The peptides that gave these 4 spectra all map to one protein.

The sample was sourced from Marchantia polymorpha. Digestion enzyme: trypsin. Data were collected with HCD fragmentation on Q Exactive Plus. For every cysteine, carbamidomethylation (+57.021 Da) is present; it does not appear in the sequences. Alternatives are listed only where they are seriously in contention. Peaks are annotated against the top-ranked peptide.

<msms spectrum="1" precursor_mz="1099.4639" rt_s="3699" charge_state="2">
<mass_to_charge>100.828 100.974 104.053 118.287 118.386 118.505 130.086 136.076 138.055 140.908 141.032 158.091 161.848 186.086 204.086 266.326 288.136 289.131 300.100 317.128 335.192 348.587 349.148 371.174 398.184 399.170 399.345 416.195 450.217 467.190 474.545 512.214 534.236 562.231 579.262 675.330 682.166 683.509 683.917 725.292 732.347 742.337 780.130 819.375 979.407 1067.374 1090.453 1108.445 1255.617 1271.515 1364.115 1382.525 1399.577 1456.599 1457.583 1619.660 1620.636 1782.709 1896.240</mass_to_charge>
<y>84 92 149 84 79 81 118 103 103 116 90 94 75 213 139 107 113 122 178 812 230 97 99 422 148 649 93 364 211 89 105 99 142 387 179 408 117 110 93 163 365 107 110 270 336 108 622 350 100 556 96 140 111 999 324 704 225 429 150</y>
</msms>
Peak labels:
  335.192 y(3)
  450.217 y(4)
  675.330 y(7)
  732.347 y(8)
  819.375 y(9)
  979.407 y(10)
  1108.445 y(11)
  1271.515 y(12)
  1399.577 y(13)
  1456.599 y(14)
  1619.660 y(15)
  1782.709 y(16)
  186.086 b(2)
  317.128 b(3)
  416.195 b(4)
  579.262 b(5)
  1090.453 b(9)
  1620.636 b(14)
  130.086 y(1)-NH3
  300.100 b(3)-NH3
  398.184 b(4)-H2O
  399.170 b(4)-NH3
  562.231 b(5)-NH3
  725.292 b(6)-NH3
  158.091 a(2)
  289.131 a(3)
  288.136 internal-GMV
  349.148 internal-YGQ
  512.214 internal-YYGQ
  104.053 M immonium
  136.076 Y immonium
Candidate: QGMVYYGQYECSGPGADTSK
Probability correct: 99%

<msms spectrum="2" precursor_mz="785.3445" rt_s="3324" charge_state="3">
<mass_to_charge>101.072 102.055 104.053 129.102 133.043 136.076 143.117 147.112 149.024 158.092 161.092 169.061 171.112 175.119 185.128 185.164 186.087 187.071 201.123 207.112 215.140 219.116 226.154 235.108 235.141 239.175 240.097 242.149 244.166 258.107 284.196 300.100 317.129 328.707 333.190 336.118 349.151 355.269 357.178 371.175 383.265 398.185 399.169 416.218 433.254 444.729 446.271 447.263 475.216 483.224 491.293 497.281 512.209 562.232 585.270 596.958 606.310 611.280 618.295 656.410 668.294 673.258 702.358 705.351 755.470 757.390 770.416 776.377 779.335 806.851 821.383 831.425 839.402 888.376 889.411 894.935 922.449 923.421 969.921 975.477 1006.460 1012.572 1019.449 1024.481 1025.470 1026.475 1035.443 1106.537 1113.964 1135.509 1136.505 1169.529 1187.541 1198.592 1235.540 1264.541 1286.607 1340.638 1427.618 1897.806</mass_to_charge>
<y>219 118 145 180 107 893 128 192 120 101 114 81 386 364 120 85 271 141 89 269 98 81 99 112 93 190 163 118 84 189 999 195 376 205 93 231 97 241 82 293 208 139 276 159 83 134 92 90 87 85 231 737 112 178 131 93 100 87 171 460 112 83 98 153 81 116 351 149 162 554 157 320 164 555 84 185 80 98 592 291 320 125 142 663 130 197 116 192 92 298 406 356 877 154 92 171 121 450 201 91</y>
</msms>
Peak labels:
  175.119 y(1)
  491.293 y(4)
  606.310 y(5)
  831.425 y(8)
  416.218 y(8) 2+
  444.729 y(9) 2+
  975.477 y(10)
  1135.509 y(11)
  1264.541 y(12)
  1427.618 y(13)
  806.851 y(15) 2+
  888.376 y(16) 2+
  969.921 y(17) 2+
  1019.449 y(18) 2+
  186.087 b(2)
  317.129 b(3)
  169.061 b(2)-NH3
  300.100 b(3)-NH3
  398.185 b(4)-H2O
  399.169 b(4)-NH3
  562.232 b(5)-NH3
  101.072 a(1)
  158.092 a(2)
  779.335 prec-H2O 3+
  349.151 internal-YGQ
  483.224 internal-VYYG
  512.209 internal-YYGQ
  102.055 E immonium
  104.053 M immonium
  133.043 C(cam) immonium
  136.076 Y immonium
  1136.505 y(11) isotope
Candidate: QGMVYYGQYECSGPGADTSKR
Probability correct: 99%

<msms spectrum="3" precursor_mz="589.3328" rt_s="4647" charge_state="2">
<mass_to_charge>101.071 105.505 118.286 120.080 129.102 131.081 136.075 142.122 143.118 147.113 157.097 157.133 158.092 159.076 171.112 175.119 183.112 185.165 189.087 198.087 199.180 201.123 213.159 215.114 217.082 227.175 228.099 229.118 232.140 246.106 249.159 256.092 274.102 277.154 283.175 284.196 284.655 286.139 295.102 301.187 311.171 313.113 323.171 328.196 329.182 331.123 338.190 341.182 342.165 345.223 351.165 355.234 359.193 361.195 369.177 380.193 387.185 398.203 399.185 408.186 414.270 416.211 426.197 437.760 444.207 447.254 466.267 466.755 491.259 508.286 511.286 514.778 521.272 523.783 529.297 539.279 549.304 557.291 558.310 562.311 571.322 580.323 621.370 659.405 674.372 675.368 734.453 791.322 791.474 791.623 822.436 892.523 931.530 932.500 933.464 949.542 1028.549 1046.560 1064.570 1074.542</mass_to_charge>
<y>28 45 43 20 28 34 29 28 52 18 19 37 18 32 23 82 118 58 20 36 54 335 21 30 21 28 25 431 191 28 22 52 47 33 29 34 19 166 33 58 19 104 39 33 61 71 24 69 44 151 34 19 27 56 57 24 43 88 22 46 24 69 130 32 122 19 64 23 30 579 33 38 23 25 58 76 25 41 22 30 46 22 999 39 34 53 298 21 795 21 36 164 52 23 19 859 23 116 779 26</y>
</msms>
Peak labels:
  175.119 y(1)
  232.140 y(2)
  345.223 y(3)
  508.286 y(4)
  621.370 y(5)
  734.453 y(6)
  791.474 y(7)
  892.523 y(8)
  949.542 y(9)
  1064.570 y(10)
  229.118 b(2)
  286.139 b(3)
  387.185 b(4)
  444.207 b(5)
  557.291 b(6)
  158.092 y(1)-NH3
  215.114 y(2)-NH3
  328.196 y(3)-NH3
  491.259 y(4)-NH3
  437.760 y(8)-H2O 2+
  931.530 y(9)-H2O
  466.267 y(9)-H2O 2+
  1046.560 y(10)-H2O
  523.783 y(10)-H2O 2+
  369.177 b(4)-H2O
  426.197 b(5)-H2O
  539.279 b(6)-H2O
  201.123 a(2)
  359.193 a(4)
  416.211 a(5)
  529.297 a(6)
  580.323 prec-H2O 2+
  131.081 internal-GT-CO
  143.118 internal-GI-CO
  159.076 internal-GT
  171.112 internal-GI
  199.180 internal-II-CO
  227.175 internal-II
  249.159 internal-IY-CO
  256.092 internal-DGT-H2O
  274.102 internal-DGT
  277.154 internal-IY
  284.196 internal-GII
  329.182 internal-GTGI
  331.123 internal-DGTG
  136.075 Y immonium
Candidate: IDGTGIIYLGR
Probability correct: 99%

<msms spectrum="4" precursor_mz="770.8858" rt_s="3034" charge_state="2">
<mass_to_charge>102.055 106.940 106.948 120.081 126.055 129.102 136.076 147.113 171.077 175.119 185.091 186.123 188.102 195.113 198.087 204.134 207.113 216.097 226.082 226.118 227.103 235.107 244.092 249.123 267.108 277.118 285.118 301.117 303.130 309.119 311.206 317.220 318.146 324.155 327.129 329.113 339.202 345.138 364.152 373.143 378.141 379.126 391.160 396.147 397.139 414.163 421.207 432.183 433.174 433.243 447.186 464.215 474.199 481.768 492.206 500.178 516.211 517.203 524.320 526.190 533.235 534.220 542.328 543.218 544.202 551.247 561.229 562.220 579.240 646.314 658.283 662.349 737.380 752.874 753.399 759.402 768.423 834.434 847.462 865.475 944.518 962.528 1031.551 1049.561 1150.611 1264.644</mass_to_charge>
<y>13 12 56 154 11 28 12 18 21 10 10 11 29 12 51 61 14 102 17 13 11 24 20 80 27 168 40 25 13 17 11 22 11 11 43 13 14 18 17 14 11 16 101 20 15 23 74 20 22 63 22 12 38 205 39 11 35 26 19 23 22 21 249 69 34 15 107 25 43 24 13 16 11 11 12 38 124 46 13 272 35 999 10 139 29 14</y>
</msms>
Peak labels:
  147.113 y(1)
  204.134 y(2)
  317.220 y(3)
  542.328 y(6)
  768.423 y(8)
  865.475 y(9)
  433.243 y(9) 2+
  962.528 y(10)
  481.768 y(10) 2+
  1049.561 y(11)
  1150.611 y(12)
  1264.644 y(13)
  277.118 b(2)
  391.160 b(3)
  492.206 b(4)
  579.240 b(5)
  129.102 y(1)-H2O
  186.123 y(2)-H2O
  847.462 y(9)-H2O
  944.518 y(10)-H2O
  1031.551 y(11)-H2O
  474.199 b(4)-H2O
  561.229 b(5)-H2O
  658.283 b(6)-H2O
  249.123 a(2)
  464.215 a(4)
  551.247 a(5)
  185.091 internal-SP
  188.102 internal-NT-CO
  195.113 internal-PP
  198.087 internal-NT-H2O
  216.097 internal-NT
  226.082 internal-EN-H2O
  226.118 internal-PGA
  227.103 internal-PE
  244.092 internal-EN
  285.118 internal-NTS-H2O
  303.130 internal-NTS
  324.155 internal-PPE
  327.129 internal-ENT-H2O
  339.202 internal-PGAI
  345.138 internal-ENT
  421.207 internal-PPPE
  102.055 E immonium
  120.081 F immonium
Candidate: FENTSPPPEPGAIGK
Probability correct: 99%

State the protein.
Pectinesterase (AXG93_1154s1860, A0A176WRJ2).

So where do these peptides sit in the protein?
FENTSPPPEPGAIGK (210-224), IDGTGIIYLGR (315-325), QGMVYYGQYECSGPGADTSK (358-377), QGMVYYGQYECSGPGADTSKR (358-378).

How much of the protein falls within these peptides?
47 of 413 residues covered (11%).